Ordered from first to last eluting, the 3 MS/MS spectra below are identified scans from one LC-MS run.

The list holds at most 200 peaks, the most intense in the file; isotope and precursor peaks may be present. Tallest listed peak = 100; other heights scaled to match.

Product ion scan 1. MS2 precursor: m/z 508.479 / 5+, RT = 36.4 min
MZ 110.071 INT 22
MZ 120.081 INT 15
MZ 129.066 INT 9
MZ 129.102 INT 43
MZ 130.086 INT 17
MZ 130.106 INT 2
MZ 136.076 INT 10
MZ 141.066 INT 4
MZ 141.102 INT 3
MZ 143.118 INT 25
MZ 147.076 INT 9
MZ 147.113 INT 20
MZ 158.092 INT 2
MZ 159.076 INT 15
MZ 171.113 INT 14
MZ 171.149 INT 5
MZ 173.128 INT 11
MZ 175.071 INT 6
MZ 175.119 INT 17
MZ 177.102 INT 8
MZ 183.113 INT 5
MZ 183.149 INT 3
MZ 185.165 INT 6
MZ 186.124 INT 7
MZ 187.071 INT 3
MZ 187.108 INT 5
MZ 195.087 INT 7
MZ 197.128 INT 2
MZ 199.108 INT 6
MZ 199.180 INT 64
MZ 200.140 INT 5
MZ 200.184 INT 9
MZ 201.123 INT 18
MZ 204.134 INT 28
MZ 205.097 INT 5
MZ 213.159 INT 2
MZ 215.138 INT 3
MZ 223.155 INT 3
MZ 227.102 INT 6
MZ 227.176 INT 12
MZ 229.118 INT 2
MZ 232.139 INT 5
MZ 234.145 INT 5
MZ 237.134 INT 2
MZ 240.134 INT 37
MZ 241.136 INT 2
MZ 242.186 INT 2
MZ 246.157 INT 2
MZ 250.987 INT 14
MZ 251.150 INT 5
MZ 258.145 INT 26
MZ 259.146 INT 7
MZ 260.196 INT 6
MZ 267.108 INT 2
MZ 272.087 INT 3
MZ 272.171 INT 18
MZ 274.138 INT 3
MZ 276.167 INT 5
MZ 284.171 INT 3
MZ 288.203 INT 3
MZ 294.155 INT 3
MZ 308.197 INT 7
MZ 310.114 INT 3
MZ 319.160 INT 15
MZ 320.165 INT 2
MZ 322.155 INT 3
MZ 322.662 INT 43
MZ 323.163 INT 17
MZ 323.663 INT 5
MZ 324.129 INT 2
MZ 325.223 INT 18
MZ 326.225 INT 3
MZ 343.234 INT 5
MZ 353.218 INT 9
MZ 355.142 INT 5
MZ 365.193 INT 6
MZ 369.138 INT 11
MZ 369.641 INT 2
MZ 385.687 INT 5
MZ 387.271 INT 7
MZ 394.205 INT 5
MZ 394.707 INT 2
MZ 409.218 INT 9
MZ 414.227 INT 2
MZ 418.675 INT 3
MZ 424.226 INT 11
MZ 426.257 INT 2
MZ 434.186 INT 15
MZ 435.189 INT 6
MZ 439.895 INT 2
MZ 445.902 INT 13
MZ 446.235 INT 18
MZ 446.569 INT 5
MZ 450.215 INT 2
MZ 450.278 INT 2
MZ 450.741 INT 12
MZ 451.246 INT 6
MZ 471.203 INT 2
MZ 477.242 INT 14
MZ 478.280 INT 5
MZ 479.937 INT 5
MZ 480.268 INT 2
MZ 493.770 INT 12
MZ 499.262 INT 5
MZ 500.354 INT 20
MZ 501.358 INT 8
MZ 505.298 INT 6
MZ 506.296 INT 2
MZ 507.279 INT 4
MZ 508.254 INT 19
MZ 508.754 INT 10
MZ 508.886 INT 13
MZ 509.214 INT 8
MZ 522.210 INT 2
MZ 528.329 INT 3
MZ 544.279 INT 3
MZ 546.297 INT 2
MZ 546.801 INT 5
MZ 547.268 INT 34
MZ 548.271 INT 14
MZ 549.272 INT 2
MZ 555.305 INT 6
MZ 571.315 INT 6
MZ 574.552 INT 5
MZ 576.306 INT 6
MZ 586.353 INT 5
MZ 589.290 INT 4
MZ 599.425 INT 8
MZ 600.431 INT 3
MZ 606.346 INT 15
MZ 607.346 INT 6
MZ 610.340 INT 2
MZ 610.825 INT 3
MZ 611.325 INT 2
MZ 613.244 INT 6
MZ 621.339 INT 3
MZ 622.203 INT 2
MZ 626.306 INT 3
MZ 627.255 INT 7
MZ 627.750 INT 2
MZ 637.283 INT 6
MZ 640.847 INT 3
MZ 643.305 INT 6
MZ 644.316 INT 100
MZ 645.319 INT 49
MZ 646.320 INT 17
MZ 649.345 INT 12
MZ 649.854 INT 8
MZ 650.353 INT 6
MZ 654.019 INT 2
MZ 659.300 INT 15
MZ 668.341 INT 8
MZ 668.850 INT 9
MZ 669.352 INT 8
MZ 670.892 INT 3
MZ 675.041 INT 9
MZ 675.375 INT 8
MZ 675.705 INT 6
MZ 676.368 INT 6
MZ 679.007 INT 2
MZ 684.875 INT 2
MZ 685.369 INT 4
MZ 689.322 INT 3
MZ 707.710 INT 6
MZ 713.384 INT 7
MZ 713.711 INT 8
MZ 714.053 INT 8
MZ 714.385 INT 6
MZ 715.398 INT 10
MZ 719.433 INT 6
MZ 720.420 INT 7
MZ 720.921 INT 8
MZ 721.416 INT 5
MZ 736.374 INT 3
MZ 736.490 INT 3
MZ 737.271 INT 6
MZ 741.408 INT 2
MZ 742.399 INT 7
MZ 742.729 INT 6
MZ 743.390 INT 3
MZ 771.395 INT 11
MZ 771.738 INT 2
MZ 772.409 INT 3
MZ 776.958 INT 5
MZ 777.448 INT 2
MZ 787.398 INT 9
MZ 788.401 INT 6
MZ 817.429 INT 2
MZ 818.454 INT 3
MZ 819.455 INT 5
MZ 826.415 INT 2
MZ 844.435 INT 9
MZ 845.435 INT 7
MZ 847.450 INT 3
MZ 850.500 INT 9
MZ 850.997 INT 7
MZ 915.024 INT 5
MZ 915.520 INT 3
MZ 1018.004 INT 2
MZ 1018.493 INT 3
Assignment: LISSDGHEFIVKREHALTSGTIK
Certainty: very high
Molecular formula: C112H184N32O35
Taxon: Homo sapiens
Observed mass: 2537.359 Da
Peak labels: 110.07 (imm. H); 120.08 (imm. F); 129.10 (y1-H2O); 130.09 (y1-NH3); 130.11 (y1-H2O isotope); 147.11 (y1); 199.18 (a2); 200.18 (a2 isotope); 201.12 (y4-NH3++); 227.18 (b2); 242.19 (y2-H2O); 260.20 (y2); 310.11 (DGH internal); 324.13 (GHE internal); 343.23 (y3-H2O); 505.30 (y5); 606.35 (y6); 607.35 (y6 isotope); 610.34 (y16+++); 670.89 (y12++); 675.04 (y18+++); 675.38 (y18+++ isotope); 675.71 (y18+++ 2nd isotope); 707.71 (b19+++); 713.38 (y19+++); 719.43 (y7); 720.42 (y13++); 720.92 (y13++ isotope); 721.42 (y13++ 2nd isotope); 742.40 (y20+++); 742.73 (y20+++ isotope); 771.40 (y21+++); 776.96 (y14++); 850.50 (y15++); 851.00 (y15++ isotope); 915.02 (y16++); 915.52 (y16++ isotope)

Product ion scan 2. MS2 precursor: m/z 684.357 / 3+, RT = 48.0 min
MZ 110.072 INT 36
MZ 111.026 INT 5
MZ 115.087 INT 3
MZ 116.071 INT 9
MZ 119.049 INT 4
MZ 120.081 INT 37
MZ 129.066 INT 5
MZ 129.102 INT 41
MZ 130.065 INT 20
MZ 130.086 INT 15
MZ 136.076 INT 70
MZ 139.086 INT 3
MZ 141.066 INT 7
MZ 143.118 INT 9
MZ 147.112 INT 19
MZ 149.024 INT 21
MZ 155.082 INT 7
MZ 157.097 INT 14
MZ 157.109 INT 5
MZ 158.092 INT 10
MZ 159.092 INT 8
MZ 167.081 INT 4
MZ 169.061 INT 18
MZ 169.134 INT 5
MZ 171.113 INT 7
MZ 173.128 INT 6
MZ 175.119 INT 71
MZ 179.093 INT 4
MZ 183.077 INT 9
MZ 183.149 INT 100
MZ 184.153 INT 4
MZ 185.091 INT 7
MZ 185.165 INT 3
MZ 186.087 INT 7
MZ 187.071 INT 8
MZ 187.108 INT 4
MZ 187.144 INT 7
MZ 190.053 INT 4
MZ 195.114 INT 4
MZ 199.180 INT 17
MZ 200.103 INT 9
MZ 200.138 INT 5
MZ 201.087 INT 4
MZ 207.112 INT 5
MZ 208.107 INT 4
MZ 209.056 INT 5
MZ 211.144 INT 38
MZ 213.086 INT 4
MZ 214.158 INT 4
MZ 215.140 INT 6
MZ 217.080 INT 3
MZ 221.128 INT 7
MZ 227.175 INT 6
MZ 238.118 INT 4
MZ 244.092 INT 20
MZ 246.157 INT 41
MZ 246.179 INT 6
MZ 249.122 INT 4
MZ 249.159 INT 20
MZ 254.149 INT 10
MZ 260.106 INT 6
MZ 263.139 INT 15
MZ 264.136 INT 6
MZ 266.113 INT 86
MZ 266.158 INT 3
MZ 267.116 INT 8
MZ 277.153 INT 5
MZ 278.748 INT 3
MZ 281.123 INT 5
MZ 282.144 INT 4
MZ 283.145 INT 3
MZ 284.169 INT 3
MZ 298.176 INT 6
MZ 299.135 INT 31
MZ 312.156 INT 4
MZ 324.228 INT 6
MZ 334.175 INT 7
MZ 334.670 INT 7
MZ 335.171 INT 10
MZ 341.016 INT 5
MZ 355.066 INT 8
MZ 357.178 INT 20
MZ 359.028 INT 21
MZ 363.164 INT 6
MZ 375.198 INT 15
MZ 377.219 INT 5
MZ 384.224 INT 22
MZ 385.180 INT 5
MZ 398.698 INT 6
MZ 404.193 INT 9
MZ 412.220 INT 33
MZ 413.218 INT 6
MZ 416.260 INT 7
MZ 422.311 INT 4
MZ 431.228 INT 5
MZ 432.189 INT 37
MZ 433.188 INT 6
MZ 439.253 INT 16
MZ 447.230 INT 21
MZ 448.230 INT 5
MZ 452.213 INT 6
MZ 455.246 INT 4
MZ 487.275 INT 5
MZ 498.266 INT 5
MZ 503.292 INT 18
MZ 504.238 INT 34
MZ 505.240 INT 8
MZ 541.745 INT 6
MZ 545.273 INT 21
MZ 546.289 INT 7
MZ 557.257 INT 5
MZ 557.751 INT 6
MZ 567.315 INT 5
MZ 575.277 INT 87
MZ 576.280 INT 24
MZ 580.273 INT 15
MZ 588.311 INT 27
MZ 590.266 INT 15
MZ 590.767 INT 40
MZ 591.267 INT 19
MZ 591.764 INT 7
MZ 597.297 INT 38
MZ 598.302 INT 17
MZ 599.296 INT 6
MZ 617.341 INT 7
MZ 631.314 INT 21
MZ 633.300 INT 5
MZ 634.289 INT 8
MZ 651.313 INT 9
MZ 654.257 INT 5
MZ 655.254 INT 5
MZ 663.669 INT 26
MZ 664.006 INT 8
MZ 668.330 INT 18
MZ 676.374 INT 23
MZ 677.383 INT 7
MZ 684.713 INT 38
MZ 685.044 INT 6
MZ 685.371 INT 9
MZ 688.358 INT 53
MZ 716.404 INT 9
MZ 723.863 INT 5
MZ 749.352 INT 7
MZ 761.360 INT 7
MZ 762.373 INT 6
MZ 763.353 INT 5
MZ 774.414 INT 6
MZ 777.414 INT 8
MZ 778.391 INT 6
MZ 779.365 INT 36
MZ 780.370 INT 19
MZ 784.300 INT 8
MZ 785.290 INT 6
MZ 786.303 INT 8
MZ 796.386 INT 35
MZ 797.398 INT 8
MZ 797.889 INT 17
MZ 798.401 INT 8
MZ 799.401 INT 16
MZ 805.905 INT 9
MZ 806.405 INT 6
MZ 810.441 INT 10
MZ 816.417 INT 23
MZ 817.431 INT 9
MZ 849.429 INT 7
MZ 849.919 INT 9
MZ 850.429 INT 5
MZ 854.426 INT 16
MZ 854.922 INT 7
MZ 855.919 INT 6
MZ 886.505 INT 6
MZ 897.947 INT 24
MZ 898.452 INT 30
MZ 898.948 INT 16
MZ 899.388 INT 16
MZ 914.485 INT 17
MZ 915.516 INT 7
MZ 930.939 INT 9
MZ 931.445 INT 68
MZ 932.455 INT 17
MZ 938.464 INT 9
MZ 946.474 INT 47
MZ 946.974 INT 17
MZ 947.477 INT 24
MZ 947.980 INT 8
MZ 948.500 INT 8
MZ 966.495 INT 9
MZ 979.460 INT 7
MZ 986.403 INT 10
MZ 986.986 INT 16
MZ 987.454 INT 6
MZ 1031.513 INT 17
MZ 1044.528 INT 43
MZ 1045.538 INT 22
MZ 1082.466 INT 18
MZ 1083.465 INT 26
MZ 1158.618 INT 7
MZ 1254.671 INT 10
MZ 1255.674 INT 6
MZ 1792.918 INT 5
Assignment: PSNIGQAQPIIDQLAEEAR picked at isotope +1
Certainty: high
Molecular formula: C87H144N26O31
Taxon: Homo sapiens
Observed mass: 2050.049 Da (M+1 peak)
Peak labels: 157.10 (a2); 157.11 (y1-H2O); 158.09 (y1-NH3); 167.08 (b2-H2O); 175.12 (y1); 185.09 (b2); 246.16 (y2); 281.12 (b3-H2O); 299.14 (b3); 324.23 (PII internal); 357.18 (IDQ internal); 375.20 (y3); 384.22 (a4); 385.18 (GQAQ internal); 412.22 (b4); 439.25 (PIID internal); 452.21 (b5-NH3); 504.24 (y4); 505.24 (y4 isotope); 557.26 (y5-H2O); 567.32 (PIIDQ internal); 575.28 (y5); 576.28 (y5 isotope); 580.27 (b6-NH3); 597.30 (b6); 598.30 (b6 isotope); 651.31 (b7-NH3); 668.33 (b7); 688.36 (y6); 778.39 (b8-H2O); 779.37 (b8-NH3); 780.37 (b8-NH3 isotope); 796.39 (b8); 798.40 (y7-H2O); 799.40 (y7-NH3); 816.42 (y7); 931.45 (y8); 932.46 (y8 isotope); 1044.53 (y9); 1045.54 (y9 isotope); 1254.67 (y11); 1255.67 (y11 isotope)

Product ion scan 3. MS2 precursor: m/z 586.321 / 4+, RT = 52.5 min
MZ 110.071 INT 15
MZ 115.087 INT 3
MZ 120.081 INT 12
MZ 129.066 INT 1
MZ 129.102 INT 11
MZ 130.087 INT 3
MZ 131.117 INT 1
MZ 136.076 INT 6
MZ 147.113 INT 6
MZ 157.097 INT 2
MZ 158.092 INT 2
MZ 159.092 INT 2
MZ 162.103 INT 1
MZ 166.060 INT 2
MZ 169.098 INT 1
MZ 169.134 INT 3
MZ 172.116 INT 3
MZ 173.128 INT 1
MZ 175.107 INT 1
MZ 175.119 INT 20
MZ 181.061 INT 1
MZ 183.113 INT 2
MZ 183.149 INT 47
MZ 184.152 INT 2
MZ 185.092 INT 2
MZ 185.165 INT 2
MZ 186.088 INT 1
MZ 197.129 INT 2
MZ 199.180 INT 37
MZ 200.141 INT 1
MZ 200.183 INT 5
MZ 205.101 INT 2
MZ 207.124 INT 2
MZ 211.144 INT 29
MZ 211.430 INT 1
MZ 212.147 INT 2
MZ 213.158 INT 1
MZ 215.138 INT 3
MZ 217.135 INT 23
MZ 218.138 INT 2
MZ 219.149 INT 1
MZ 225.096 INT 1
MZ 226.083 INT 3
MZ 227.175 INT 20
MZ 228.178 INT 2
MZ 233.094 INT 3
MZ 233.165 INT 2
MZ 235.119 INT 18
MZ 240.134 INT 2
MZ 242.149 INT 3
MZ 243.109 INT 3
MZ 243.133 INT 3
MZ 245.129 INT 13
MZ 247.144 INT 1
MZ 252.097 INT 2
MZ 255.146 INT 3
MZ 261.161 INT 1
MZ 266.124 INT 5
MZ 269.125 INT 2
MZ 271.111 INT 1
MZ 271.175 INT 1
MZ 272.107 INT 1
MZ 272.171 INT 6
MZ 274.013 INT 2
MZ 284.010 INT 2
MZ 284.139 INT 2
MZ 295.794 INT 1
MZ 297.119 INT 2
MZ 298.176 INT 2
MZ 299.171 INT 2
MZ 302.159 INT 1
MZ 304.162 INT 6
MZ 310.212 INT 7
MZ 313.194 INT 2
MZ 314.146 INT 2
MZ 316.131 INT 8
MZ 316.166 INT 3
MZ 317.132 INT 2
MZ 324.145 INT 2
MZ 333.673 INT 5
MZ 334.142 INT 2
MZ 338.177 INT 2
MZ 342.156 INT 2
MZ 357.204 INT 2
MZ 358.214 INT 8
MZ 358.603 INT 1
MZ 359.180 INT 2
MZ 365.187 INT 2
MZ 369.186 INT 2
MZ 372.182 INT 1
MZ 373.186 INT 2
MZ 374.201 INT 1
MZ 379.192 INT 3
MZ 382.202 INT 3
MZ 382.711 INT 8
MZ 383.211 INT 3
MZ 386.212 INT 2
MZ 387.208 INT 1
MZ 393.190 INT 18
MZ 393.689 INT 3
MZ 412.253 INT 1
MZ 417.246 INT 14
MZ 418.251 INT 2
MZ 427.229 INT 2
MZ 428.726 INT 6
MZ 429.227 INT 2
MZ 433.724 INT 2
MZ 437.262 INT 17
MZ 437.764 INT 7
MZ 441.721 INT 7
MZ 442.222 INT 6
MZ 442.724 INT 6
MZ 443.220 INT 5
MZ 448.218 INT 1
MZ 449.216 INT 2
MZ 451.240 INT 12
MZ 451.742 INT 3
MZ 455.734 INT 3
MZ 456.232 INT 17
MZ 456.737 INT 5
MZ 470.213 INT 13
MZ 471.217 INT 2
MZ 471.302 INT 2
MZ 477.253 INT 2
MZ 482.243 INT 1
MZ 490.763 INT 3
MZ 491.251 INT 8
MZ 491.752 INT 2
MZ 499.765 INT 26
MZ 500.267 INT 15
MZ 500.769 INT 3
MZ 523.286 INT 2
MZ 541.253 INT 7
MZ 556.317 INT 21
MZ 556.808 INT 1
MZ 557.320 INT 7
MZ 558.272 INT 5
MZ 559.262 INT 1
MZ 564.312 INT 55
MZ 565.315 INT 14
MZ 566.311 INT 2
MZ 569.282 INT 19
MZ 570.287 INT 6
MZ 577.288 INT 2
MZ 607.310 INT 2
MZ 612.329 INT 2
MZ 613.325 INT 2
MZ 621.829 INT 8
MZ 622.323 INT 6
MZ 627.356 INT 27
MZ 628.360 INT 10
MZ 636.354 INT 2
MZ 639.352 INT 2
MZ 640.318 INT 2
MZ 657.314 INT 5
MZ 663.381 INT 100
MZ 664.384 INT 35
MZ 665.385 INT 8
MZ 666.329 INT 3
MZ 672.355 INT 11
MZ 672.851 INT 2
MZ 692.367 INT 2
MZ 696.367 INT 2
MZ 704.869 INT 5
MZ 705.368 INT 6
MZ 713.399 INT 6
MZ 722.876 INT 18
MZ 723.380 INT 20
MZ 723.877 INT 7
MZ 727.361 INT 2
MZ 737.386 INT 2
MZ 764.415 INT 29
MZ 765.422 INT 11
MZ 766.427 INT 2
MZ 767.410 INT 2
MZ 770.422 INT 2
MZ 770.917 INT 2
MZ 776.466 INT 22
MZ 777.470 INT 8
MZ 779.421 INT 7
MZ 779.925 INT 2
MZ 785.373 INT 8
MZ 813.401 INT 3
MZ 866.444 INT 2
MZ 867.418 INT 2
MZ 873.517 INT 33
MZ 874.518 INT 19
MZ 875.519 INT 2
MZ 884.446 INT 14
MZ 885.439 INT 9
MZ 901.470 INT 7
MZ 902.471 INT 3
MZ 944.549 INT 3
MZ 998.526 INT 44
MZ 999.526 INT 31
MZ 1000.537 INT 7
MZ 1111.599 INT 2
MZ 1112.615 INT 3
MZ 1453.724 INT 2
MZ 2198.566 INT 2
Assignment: LLMLQNALTTMLPHHAGLNPR picked at isotope +1
Certainty: high
Molecular formula: C103H173N31O27S2
Taxon: Homo sapiens
Observed mass: 2341.255 Da (M+1 peak)
Peak labels: 110.07 (imm. H); 158.09 (y1-NH3); 175.12 (y1); 199.18 (a2); 200.18 (a2 isotope); 227.18 (b2); 228.18 (b2 isotope); 242.15 (AGL internal); 255.15 (y2-NH3); 266.12 (HAG internal); 272.17 (y2); 299.17 (NAL internal); 314.15 (QNA internal); 316.13 (TTM-H2O internal); 317.13 (TTM-H2O internal isotope); 334.14 (TTM internal); 358.21 (b3); 369.19 (y3-NH3); 374.20 (y7-NH3++); 382.71 (y7++); 383.21 (y7++ isotope); 386.21 (y3); 427.23 (LQNA internal); 451.24 (y8++); 451.74 (y8++ isotope); 471.30 (b4); 491.25 (y9-NH3++); 491.75 (y9-NH3++ isotope); 499.77 (y9++); 500.27 (y9++ isotope); 500.77 (y9++ 2nd isotope); 556.32 (y5); 557.32 (y5 isotope); 621.83 (y11++); 627.36 (y6); 628.36 (y6 isotope); 672.36 (y12++); 672.85 (y12++ isotope); 696.37 (b6-NH3); 713.40 (b6); 722.88 (y13++); 723.38 (y13++ isotope); 723.88 (y13++ 2nd isotope); 764.42 (y7); 765.42 (y7 isotope); 766.43 (y7 2nd isotope); 767.41 (b7-NH3); 779.42 (y14++); 779.93 (y14++ isotope); 884.45 (y8-NH3); 901.47 (y8); 902.47 (y8 isotope); 998.53 (y9); 999.53 (y9 isotope); 1000.54 (y9 2nd isotope); 1111.60 (y10)

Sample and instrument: The biological material was derived from Homo sapiens. Protease for the digest: trypsin. Precursors were fragmented using HCD.